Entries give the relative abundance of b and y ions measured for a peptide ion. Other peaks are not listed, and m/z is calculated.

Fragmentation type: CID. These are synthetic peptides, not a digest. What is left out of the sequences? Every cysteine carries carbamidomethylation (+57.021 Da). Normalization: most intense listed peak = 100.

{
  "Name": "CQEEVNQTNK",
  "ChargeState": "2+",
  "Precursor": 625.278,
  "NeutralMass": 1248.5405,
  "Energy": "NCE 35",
  "peakList": {"261.156": [5, "y2"], "289.096": [4, "b2"], "352.190": [1, "y6++"], "362.203": [14, "y3"], "416.712": [1, "y7++"], "418.139": [4, "b3"], "481.233": [4, "y8++"], "490.262": [14, "y4"], "545.262": [5, "y9++"], "547.182": [13, "b4"], "604.305": [100, "y5"], "646.250": [18, "b5"], "703.373": [20, "y6"], "760.293": [2, "b6"], "832.416": [16, "y7"], "888.352": [9, "b7"], "961.458": [15, "y8"], "989.399": [3, "b8"], "1089.517": [1, "y9"], "1103.442": [4, "b9"]}
}

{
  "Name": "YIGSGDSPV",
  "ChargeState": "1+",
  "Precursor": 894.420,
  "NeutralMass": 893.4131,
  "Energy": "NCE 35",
  "peakList": {"277.155": [2, "b2"], "302.171": [5, "y3"], "334.176": [1, "b3"], "417.198": [1, "y4"], "421.208": [5, "b4"], "474.219": [4, "y5"], "478.230": [3, "b5"], "561.251": [19, "y6"], "593.257": [40, "b6"], "618.273": [90, "y7"], "680.289": [100, "b7"], "731.357": [5, "y8"], "777.341": [11, "b8"]}
}

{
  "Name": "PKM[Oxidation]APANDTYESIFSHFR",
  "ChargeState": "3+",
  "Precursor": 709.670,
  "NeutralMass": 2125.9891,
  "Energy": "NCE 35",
  "peakList": {"226.155": [9, "b2"], "230.127": [2, "y3++"], "271.144": [1, "b5++"], "306.662": [1, "b6++"], "322.187": [9, "y2"], "347.177": [3, "y5++"], "373.190": [6, "b3"], "403.719": [4, "y6++"], "421.197": [4, "b8++"], "444.228": [13, "b4"], "447.235": [9, "y7++"], "459.246": [10, "y3"], "471.721": [8, "b9++"], "511.756": [3, "y8++"], "541.280": [7, "b5"], "546.278": [28, "y4"], "553.253": [10, "b10++"], "593.288": [12, "y9++"], "612.317": [18, "b6"], "617.774": [16, "b11++"], "643.812": [29, "y10++"], "661.290": [22, "b12++"], "693.347": [80, "y5"], "701.325": [68, "y11++"], "717.832": [1, "b13++"], "726.360": [5, "b7"], "758.347": [6, "y12++"], "791.366": [11, "b14++"], "793.865": [9, "y13++"], "806.431": [23, "y6"], "834.882": [16, "b15++"], "841.387": [15, "b8"], "842.392": [88, "y14++"], "877.910": [67, "y15++"], "893.463": [34, "y7"], "903.412": [12, "b16++"], "942.435": [18, "b9"], "951.428": [100, "y16++"], "976.946": [13, "b17++"], "1022.505": [16, "y8"], "1105.498": [6, "b10"], "1185.569": [8, "y9"], "1234.541": [4, "b11"], "1286.616": [3, "y10"], "1321.573": [3, "b12"], "1401.643": [1, "y11"], "1434.657": [1, "b13"], "1581.725": [1, "b14"], "1668.757": [1, "b15"], "1683.776": [1, "y14"], "1754.813": [1, "y15"]}
}

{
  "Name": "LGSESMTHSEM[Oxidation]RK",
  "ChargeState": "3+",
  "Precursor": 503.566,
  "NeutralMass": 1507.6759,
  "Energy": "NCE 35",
  "peakList": {"171.113": [6, "b2"], "225.628": [1, "y3++"], "258.145": [2, "b3"], "333.666": [1, "y5++"], "387.187": [1, "b4"], "402.195": [1, "y6++"], "422.187": [1, "b8++"], "450.249": [1, "y3"], "452.719": [2, "y7++"], "474.219": [1, "b5"], "518.239": [4, "y8++"], "530.224": [1, "b10++"], "561.755": [21, "y9++"], "579.292": [1, "y4"], "626.276": [16, "y10++"], "666.324": [3, "y5"], "669.792": [81, "y11++"], "681.792": [2, "b12++"], "698.303": [100, "y12++"], "706.308": [1, "b7"], "803.383": [1, "y6"], "843.367": [1, "b8"], "904.431": [1, "y7"], "930.399": [1, "b9"], "1059.441": [1, "b10"], "1122.503": [1, "y9"]}
}

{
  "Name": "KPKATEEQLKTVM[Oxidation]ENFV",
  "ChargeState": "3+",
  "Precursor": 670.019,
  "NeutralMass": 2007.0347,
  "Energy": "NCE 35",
  "peakList": {"213.147": [1, "b4++"], "226.155": [1, "b2"], "265.155": [5, "y2"], "328.192": [1, "b6++"], "354.250": [1, "b3"], "379.198": [1, "y3"], "392.714": [1, "b7++"], "425.287": [1, "b4"], "456.743": [3, "b8++"], "492.247": [1, "y8++"], "508.240": [2, "y4"], "513.285": [12, "b9++"], "526.335": [1, "b5"], "548.789": [1, "y9++"], "577.332": [23, "b10++"], "627.856": [3, "b11++"], "655.276": [5, "y5"], "655.377": [5, "b6"], "677.340": [10, "y11++"], "677.390": [10, "b12++"], "741.861": [1, "y12++"], "750.908": [32, "b13++"], "754.344": [1, "y6"], "784.420": [2, "b7"], "792.385": [1, "y13++"], "815.429": [15, "b14++"], "855.392": [3, "y7"], "872.451": [100, "b15++"], "891.951": [2, "y15++"], "912.479": [1, "b8"], "940.477": [2, "y16++"], "945.985": [48, "b16++"], "983.487": [1, "y8"], "1025.563": [1, "b9"], "1096.571": [1, "y9"], "1153.658": [1, "b10"], "1254.705": [1, "b11"], "1353.672": [1, "y11"], "1353.774": [1, "b12"]}
}

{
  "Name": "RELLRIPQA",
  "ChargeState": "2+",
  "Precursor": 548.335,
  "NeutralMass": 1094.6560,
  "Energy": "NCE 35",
  "peakList": {"218.114": [5, "y2"], "256.663": [1, "b4++"], "286.151": [13, "b2"], "315.166": [68, "y3"], "334.714": [80, "b5++"], "391.256": [18, "b6++"], "399.235": [7, "b3"], "428.250": [17, "y4"], "439.782": [6, "b7++"], "470.285": [1, "y8++"], "503.811": [100, "b8++"], "512.319": [12, "b4"], "584.352": [7, "y5"], "668.420": [13, "b5"], "697.436": [9, "y6"], "781.504": [9, "b6"], "810.520": [47, "y7"], "878.557": [1, "b7"], "939.562": [41, "y8"], "1006.616": [1, "b8"]}
}

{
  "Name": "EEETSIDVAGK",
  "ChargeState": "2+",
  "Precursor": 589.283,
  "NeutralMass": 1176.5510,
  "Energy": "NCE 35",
  "peakList": {"204.134": [15, "y2"], "245.137": [1, "y5++"], "259.092": [5, "b2"], "275.171": [30, "y3"], "374.240": [12, "y4"], "388.135": [2, "b3"], "395.719": [1, "y8++"], "460.240": [8, "y9++"], "489.183": [100, "b4"], "489.267": [100, "y5"], "524.761": [1, "y10++"], "576.215": [2, "b5"], "602.351": [44, "y6"], "689.299": [76, "b6"], "689.383": [76, "y7"], "790.430": [33, "y8"], "804.326": [1, "b7"], "903.394": [1, "b8"], "919.473": [18, "y9"], "974.431": [2, "b9"], "1031.453": [1, "b10"], "1048.516": [1, "y10"]}
}

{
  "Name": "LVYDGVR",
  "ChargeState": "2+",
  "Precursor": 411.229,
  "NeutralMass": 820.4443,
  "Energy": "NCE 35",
  "peakList": {"175.119": [1, "y1"], "213.160": [33, "b2"], "274.187": [1, "y2"], "305.153": [2, "y5++"], "331.209": [5, "y3"], "354.687": [1, "y6++"], "376.223": [2, "b3"], "446.236": [5, "y4"], "491.250": [2, "b4"], "548.271": [1, "b5"], "609.299": [100, "y5"], "647.340": [1, "b6"], "708.367": [2, "y6"]}
}

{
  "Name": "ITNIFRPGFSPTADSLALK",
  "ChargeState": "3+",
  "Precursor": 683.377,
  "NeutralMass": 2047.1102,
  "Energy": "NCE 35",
  "peakList": {"215.139": [4, "b2"], "260.197": [1, "y2"], "266.179": [1, "y5++"], "329.182": [6, "b3"], "331.234": [1, "y3"], "359.211": [1, "y7++"], "373.221": [1, "b6++"], "421.748": [1, "b7++"], "442.266": [9, "b4"], "444.318": [1, "y4"], "450.259": [1, "b8++"], "458.261": [13, "y9++"], "501.777": [4, "y10++"], "523.793": [3, "b9++"], "531.350": [2, "y5"], "567.309": [9, "b10++"], "575.311": [1, "y11++"], "589.334": [2, "b5"], "615.835": [2, "b11++"], "646.377": [8, "y6"], "652.348": [15, "y13++"], "666.359": [3, "b12++"], "701.878": [1, "b13++"], "717.414": [3, "y7"], "730.399": [9, "y14++"], "745.436": [7, "b6"], "802.907": [1, "b15++"], "803.933": [100, "y15++"], "818.462": [3, "y8"], "842.488": [1, "b7"], "859.449": [1, "b16++"], "860.475": [18, "y16++"], "894.968": [1, "b17++"], "915.515": [9, "y9"], "951.510": [2, "b18++"], "1002.547": [2, "y10"], "1046.578": [2, "b9"], "1133.610": [6, "b10"], "1149.615": [1, "y11"], "1303.689": [1, "y13"]}
}

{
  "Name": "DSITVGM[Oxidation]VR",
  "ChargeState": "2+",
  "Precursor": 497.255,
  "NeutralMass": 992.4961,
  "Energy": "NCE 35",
  "peakList": {"175.119": [4, "y1"], "203.066": [3, "b2"], "274.187": [7, "y2"], "289.160": [1, "y5++"], "316.150": [10, "b3"], "339.684": [2, "y6++"], "396.226": [21, "y7++"], "417.198": [21, "b4"], "421.223": [6, "y3"], "439.742": [1, "y8++"], "478.244": [100, "y4"], "516.266": [15, "b5"], "573.288": [3, "b6"], "577.313": [29, "y5"], "678.360": [62, "y6"], "720.323": [4, "b7"], "791.444": [3, "y7"], "819.392": [4, "b8"]}
}